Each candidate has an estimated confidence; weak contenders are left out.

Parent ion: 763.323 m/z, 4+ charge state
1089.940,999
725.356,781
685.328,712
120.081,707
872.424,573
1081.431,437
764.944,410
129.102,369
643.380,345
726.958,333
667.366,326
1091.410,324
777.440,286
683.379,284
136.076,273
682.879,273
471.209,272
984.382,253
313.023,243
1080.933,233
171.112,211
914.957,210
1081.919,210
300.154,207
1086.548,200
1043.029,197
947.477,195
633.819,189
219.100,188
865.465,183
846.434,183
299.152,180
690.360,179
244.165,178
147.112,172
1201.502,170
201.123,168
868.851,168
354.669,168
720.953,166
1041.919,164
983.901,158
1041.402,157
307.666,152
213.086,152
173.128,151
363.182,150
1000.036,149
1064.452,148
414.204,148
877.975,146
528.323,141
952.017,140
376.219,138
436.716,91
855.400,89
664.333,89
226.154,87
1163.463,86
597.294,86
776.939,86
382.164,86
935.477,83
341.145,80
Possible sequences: {"KPENQQFPDTENEEYHSDEQNDTQK": "90%"}
Modified residues: none
Intensity explained: 46%
Backbone bonds with an ion: 11 of 24
Order taken from the database: K1-P2, E3-Q5, T10-E11, N12-Y15, S17-D22, T23-Q24
Fragment matches: {"y1+": 147.112, "y3+": 376.219, "y9+": 1064.452, "y10+": 1201.502, "y14++": 868.851, "y16++": 983.901, "y17++": 1041.402, "y18++": 1089.940, "y18+++": 726.958, "y19++": 1163.463, "b2+": 226.154, "b5+": 597.294, "b5++": 299.152, "b6+": 725.356, "b6++": 363.182, "b7+": 872.424, "b7++": 436.716, "y1-H2O+": 129.102, "y18-H2O++": 1080.933, "y18-NH3++": 1081.431, "b6-NH3++": 354.669, "b7-NH3+": 855.400, "PD internal": 213.086, "PEN internal": 341.145, "F immonium": 120.081, "Y immonium": 136.076}

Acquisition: Species of origin: Homo sapiens. The digesting enzyme was trypsin. The data were collected using HCD fragmentation.